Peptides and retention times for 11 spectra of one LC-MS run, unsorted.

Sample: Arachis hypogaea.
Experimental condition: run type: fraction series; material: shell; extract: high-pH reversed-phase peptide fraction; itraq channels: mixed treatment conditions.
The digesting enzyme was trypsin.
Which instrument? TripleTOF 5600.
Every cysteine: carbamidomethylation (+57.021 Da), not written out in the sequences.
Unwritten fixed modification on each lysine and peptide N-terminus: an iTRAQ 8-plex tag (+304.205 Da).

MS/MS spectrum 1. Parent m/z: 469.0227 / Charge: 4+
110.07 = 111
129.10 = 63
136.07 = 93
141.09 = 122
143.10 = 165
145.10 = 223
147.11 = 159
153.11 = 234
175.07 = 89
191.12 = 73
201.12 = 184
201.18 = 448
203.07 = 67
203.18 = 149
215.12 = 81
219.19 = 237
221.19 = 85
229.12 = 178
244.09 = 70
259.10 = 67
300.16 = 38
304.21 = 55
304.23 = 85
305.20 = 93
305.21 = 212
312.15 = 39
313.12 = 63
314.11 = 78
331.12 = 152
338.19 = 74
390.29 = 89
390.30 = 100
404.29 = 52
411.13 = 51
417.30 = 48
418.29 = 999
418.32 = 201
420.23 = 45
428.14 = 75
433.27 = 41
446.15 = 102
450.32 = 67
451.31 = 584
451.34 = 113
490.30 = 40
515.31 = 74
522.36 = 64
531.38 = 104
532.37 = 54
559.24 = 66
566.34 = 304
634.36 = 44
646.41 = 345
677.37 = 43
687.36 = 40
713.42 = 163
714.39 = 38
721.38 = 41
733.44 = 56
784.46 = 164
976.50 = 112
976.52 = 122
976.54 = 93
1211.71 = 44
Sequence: IIDSQDIAFDK (confident)
Interpreted peaks: 300.16: internal DIA, 305.21: intact tag, 313.12: internal DSQ-H2O, 331.12: internal DSQ, 390.30: a1, 418.29: b1, 446.15: internal DSQD, 451.31: y1, 531.38: b2, 566.34: y2, 646.41: b3, 713.42: y3, 733.44: b4, 784.46: y4, 976.52: b6
Recorded at 26.8 min

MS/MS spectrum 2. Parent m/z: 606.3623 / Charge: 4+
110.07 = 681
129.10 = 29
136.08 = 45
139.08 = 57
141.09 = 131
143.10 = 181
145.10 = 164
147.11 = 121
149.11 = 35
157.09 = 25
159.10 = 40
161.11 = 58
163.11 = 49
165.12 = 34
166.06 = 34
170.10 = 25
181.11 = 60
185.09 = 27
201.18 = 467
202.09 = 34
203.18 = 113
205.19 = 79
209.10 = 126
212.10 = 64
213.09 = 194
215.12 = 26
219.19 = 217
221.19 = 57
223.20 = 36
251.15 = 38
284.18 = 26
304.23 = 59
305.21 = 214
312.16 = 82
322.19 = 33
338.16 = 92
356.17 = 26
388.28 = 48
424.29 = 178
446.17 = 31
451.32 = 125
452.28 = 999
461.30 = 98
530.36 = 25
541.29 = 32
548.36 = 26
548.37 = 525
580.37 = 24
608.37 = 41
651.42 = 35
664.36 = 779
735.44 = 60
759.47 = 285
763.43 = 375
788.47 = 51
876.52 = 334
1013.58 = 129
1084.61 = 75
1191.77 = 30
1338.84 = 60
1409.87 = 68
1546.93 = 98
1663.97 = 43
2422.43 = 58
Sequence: FPDVIHAFKPNPK (confident)
Interpreted peaks: 110.07: immonium H, 181.11: internal HA-CO, 185.09: internal PD-CO, 209.10: internal HA, 212.10: internal PN, 213.09: internal PD, 251.15: internal IH, 305.21: intact tag, 312.16: internal PDV, 322.19: internal IHA, 356.17: internal HAF, 424.29: a1, 451.32: y1, 452.28: b1, 548.37: y2, 651.42: internal AFK, 664.36: b3, 735.44: a4, 759.47: y4, 763.43: b4, 788.47: internal HAFK, 876.52: b5, 1013.58: b6, 1084.61: b7, 1191.77: y5, 1338.84: y6, 1409.87: y7, 1546.93: y8, 1663.97: b9, 2422.43: parent
Recorded at 25.8 min

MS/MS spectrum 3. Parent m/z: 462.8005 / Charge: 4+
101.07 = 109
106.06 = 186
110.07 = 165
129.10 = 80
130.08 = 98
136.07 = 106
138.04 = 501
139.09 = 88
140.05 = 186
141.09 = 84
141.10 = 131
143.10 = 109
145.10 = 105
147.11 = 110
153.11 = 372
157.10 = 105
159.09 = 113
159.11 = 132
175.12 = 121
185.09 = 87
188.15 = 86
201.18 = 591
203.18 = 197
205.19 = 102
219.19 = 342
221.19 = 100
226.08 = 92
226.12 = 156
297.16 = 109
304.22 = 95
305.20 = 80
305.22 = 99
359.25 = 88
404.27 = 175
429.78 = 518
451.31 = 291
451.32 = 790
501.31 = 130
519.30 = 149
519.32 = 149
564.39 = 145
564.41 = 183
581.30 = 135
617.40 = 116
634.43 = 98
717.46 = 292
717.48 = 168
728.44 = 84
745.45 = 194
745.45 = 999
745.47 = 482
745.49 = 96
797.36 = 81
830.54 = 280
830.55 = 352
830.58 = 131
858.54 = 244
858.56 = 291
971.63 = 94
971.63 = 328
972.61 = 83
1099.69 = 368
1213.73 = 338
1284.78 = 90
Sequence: RGVQIIQNALK (confident)
Interpreted peaks: 101.07: immonium Q, 429.78: b5²⁺, 451.32: y1, 501.31: b2-NH3, 564.39: y2, 617.40: b3, 728.44: b4-NH3, 745.47: b4, 830.55: a5, 858.54: b5, 971.63: b6, 1099.69: b7, 1213.73: b8, 1284.78: b9
Recorded at 18.8 min

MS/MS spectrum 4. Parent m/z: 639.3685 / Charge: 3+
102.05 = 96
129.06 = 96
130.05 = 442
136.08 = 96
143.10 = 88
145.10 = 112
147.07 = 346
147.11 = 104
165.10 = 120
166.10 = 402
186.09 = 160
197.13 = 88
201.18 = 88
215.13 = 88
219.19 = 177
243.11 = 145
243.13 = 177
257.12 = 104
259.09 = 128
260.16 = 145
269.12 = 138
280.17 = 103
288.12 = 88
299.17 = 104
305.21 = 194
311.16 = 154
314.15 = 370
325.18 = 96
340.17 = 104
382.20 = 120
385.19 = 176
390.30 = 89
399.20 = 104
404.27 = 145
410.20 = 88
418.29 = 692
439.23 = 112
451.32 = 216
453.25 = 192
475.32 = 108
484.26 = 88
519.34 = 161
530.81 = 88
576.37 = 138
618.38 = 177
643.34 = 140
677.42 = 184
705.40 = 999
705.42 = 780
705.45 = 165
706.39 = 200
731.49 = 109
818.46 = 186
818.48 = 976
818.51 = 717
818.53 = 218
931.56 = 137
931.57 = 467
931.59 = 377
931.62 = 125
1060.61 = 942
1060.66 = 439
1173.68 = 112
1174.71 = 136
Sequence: ITGEILEIVAGANALQ (confident)
Interpreted peaks: 102.05: immonium E, 129.06: y1-H2O, 130.05: y1-NH3, 147.07: y1, 243.11: internal GAN, 243.13: y2-NH3, 257.12: internal ANA, 260.16: y2, 288.12: internal TGE, 305.21: intact tag, 390.30: a1, 418.29: b1, 519.34: b2, 705.40: b4, 818.48: b5, 931.57: b6, 1060.61: b7, 1173.68: b8
Recorded at 63.0 min

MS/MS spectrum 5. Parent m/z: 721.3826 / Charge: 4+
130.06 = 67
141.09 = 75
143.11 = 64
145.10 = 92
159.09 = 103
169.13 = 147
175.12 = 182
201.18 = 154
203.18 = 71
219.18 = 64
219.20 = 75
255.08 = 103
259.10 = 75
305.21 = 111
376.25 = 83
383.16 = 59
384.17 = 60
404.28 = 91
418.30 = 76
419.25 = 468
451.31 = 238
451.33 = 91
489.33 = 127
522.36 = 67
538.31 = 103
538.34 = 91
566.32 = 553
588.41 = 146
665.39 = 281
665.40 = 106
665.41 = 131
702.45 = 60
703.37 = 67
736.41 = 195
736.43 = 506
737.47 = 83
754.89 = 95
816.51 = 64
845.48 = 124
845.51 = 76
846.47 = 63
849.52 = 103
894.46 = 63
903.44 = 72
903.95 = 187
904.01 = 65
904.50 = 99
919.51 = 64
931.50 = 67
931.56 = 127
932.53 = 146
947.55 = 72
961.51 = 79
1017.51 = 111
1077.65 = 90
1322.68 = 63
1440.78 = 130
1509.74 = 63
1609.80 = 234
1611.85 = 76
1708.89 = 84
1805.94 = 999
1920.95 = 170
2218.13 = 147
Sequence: NFVAILDPVTGEAEREYWSLLR (confident)
Interpreted peaks: 159.09: immonium W, 175.12: y1, 419.25: b1, 538.34: a2, 566.32: b2, 665.39: b3, 736.43: b4, 754.89: y12²⁺, 849.52: b5, 894.46: y15-H2O²⁺, 1017.51: y17²⁺, 1322.68: y10, 1609.80: y13, 1708.89: y14, 1805.94: y15, 1920.95: y16, 2218.13: y19
Recorded at 57.5 min

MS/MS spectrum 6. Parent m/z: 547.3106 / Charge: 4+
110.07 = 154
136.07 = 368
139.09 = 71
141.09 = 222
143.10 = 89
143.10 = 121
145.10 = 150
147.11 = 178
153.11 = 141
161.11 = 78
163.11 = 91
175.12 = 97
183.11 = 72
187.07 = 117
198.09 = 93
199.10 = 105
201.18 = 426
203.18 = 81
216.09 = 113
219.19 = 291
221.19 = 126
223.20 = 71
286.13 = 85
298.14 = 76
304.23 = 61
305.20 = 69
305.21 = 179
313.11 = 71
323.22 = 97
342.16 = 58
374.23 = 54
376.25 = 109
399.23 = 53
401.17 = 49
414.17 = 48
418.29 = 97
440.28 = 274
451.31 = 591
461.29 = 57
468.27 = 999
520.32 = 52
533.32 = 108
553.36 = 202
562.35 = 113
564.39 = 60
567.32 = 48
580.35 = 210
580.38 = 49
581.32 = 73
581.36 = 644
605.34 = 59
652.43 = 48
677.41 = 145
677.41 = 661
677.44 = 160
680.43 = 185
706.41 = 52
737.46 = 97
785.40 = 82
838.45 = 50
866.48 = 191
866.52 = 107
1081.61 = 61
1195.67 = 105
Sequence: YLVGEVDTNTLPEK (confident)
Interpreted peaks: 136.07: immonium Y, 305.21: intact tag, 440.28: a1, 451.31: y1, 468.27: b1, 553.36: a2, 562.35: y2-H2O, 580.35: y2, 581.36: b2, 652.43: a3, 677.41: y3, 680.43: b3, 737.46: b4, 866.48: b5
Recorded at 25.9 min

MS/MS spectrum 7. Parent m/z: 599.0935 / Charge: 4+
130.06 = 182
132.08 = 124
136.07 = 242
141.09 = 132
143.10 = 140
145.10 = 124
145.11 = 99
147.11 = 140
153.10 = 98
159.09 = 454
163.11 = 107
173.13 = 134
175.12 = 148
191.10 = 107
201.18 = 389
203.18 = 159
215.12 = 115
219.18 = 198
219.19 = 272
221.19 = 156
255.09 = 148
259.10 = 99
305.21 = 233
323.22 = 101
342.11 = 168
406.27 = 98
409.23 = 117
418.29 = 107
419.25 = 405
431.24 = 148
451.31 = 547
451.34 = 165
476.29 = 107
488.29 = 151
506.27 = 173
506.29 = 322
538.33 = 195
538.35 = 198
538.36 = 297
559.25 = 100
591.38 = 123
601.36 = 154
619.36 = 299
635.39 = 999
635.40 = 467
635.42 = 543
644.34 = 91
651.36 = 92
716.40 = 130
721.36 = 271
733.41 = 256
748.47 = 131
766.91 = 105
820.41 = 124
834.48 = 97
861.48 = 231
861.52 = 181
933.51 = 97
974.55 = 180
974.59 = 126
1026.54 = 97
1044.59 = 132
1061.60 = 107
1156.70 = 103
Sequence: NSLNQISLWDGIIPSK (confident)
Interpreted peaks: 159.09: immonium W, 419.25: b1, 451.31: y1, 506.29: b2, 538.35: y2, 591.38: a3, 601.36: b3-H2O, 619.36: b3, 635.40: y3, 733.41: b4, 748.47: y4, 861.48: b5, 974.55: b6, 1061.60: b7
Recorded at 43.8 min

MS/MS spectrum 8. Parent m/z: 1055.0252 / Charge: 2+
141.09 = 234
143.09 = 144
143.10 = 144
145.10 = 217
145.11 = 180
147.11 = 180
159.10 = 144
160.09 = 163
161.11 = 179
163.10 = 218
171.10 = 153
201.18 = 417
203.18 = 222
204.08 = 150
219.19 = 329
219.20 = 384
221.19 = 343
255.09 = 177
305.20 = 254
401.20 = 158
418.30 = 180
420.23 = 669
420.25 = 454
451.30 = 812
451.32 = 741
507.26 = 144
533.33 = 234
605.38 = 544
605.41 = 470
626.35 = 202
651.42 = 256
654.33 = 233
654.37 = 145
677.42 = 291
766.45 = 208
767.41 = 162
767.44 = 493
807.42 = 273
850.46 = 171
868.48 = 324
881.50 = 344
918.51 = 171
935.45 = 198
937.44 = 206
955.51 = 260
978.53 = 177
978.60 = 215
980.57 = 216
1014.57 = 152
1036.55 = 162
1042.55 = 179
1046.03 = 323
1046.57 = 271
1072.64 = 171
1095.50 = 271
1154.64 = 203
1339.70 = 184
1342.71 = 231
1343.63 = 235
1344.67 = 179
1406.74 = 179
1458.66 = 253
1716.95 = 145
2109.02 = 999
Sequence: DSFLTSSWDDTVK (confident)
Interpreted peaks: 451.32: y1, 626.35: a3, 654.33: b3, 766.45: y4, 767.41: b4, 850.46: b5-H2O, 868.48: b5, 881.50: y5, 955.51: b6, 1042.55: b7, 1046.03: parent-H2O²⁺, 1343.63: b9, 1458.66: b10
Recorded at 32.9 min

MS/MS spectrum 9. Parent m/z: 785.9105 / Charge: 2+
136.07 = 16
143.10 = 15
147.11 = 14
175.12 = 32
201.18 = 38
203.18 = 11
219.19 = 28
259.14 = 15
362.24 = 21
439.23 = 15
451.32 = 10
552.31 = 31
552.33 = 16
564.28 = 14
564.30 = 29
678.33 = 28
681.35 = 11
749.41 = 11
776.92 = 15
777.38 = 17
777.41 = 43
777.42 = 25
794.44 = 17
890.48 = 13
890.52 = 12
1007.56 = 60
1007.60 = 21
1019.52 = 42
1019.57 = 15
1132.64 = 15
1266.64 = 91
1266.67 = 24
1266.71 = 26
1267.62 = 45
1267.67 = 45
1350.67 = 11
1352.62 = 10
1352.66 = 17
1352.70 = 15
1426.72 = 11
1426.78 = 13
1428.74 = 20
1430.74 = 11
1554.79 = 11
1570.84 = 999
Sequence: GSDNVLEIYTR (confident)
Interpreted peaks: 136.07: immonium Y, 175.12: y1, 259.14: y2-NH3, 362.24: b1, 439.23: y3, 552.31: y4, 564.30: b3, 678.33: b4, 681.35: y5, 749.41: a5, 776.92: parent-H2O²⁺, 777.41: b5, 777.42: parent-H2O²⁺ isotope, 794.44: y6, 890.48: b6, 1007.56: y8, 1019.52: b7, 1570.84: parent
Recorded at 21.9 min

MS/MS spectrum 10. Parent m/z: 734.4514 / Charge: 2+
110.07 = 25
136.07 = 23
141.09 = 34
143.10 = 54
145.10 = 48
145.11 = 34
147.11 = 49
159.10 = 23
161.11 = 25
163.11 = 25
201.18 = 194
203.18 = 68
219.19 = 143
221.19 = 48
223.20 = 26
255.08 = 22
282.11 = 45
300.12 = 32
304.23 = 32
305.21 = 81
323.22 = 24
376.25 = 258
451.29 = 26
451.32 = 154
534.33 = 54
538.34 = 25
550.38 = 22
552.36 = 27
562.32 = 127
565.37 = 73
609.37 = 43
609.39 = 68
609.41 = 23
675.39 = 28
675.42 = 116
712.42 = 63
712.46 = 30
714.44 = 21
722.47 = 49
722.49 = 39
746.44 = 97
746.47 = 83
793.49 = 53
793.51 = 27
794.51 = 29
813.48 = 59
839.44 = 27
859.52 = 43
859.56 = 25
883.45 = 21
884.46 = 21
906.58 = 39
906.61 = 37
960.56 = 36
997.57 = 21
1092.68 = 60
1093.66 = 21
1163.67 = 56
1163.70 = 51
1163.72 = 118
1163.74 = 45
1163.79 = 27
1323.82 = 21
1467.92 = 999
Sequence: AWLALGTK (confident)
Interpreted peaks: 305.21: intact tag, 376.25: b1, 451.32: y1, 534.33: a2, 552.36: y2, 562.32: b2, 609.39: y3, 675.42: b3, 722.47: y4, 746.44: b4, 793.51: y5, 859.52: b5, 906.61: y6, 1092.68: y7, 1467.92: parent
Recorded at 25.7 min

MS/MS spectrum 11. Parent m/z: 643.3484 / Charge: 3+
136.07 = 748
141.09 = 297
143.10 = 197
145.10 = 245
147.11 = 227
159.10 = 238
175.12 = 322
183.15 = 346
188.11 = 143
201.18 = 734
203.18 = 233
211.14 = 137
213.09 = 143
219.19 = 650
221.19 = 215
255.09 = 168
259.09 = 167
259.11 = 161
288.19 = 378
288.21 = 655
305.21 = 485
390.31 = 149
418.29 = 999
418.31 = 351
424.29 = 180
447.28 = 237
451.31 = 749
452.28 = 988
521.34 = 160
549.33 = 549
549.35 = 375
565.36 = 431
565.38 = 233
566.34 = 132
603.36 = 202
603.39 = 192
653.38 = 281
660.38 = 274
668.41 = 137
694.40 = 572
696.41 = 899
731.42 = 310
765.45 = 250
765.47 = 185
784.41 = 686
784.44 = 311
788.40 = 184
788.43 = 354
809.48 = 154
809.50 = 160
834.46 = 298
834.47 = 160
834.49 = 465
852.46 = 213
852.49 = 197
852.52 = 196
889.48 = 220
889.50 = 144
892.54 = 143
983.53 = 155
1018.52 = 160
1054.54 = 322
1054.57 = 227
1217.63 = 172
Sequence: LMFLTETGAGSLDLR (confident)
Interpreted peaks: 175.12: y1, 288.21: y2, 390.31: a1, 418.29: b1, 521.34: a2, 549.33: b2, 660.38: y6, 668.41: a3, 696.41: b3, 788.43: y8, 809.48: b4, 889.48: y9, 892.54: b5-H2O, 1018.52: y10
Recorded at 52.9 min